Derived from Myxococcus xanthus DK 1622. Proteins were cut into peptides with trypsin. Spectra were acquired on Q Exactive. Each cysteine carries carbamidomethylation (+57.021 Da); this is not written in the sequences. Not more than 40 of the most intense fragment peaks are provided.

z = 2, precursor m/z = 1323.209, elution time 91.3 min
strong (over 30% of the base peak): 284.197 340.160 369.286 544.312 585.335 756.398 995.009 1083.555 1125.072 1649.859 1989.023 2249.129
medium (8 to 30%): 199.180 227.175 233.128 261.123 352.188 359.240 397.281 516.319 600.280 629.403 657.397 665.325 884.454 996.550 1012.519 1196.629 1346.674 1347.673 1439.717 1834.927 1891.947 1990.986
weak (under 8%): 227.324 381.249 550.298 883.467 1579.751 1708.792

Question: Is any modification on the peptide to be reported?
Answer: None to report.

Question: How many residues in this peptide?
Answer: Length: 25 residues.

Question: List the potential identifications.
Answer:
* ILGLPYPGGQPIDQLAQQGNPEAIR - confident

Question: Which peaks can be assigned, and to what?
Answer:
mz,ion
1649.859,y15+
1989.023,y19+
995.009,y19++
284.197,b3+
585.335,y5+
1125.072,y21++
2249.129,y21+
1083.555,y10+
756.398,y7+
340.160,internal-PGGQ
369.286,a4+
884.454,y8+
1439.717,y13+
600.280,internal-PYPGGQ
227.175,b2+
629.403,a6+
261.123,internal-PY
233.128,internal-PY-CO
657.397,b6+
1012.519,y9+
199.180,a2+
996.550,b10+
1891.947,y18+
1196.629,y11+
397.281,b4+
359.240,y3+
1834.927,y17+
550.298,internal-PGGQPI
381.249,internal-LGLP

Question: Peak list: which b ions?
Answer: b2, b3, b4, b6 and b10.

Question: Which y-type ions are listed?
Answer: y3, y5, y7, y8, y9, y10, y11, y13, y15, y17, y18, y19 and y21.

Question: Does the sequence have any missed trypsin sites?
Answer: The peptide contains none.

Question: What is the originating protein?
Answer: tRNA N6-adenosine threonylcarbamoyltransferase (tsaD, Q1DAP3), residues 172 to 196.